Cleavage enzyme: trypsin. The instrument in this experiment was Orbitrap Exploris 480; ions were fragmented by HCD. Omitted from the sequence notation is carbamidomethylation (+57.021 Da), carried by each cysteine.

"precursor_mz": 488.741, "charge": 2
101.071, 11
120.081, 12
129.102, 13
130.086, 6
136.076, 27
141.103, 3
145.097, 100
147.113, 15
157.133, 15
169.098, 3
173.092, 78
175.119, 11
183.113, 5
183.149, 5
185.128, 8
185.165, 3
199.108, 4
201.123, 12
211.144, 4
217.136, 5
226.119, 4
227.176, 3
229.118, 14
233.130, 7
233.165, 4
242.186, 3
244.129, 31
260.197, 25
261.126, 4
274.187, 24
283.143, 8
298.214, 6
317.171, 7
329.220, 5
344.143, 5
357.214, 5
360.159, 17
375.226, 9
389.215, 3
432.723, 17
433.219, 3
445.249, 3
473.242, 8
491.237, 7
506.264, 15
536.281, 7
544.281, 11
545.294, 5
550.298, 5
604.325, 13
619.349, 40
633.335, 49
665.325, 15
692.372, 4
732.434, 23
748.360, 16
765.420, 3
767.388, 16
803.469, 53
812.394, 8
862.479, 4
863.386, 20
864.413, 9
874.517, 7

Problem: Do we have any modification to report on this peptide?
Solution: No modifications to list.

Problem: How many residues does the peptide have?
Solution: Residue count: 8.

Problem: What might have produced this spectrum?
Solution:
1. IDDPFDVR 0.99

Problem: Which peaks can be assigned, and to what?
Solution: 120.081 [imm F], 175.119 [y1], 201.123 [a2], 229.118 [b2], 274.187 [y2], 317.171 [y5 2+], 344.143 [b3], 389.215 [y3], 536.281 [y4], 633.335 [y5], 748.360 [y6], 863.386 [y7]
Likely co-fragmented peptide: TAAILMDIK, charge 2, m/z 488.28; its peaks: 147.113 [y1], 173.092 [b2], 244.129 [b3], 260.197 [y2], 357.214 [b4], 375.226 [y3], 506.264 [y4], 619.349 [y5], 732.434 [y6], 803.469 [y7]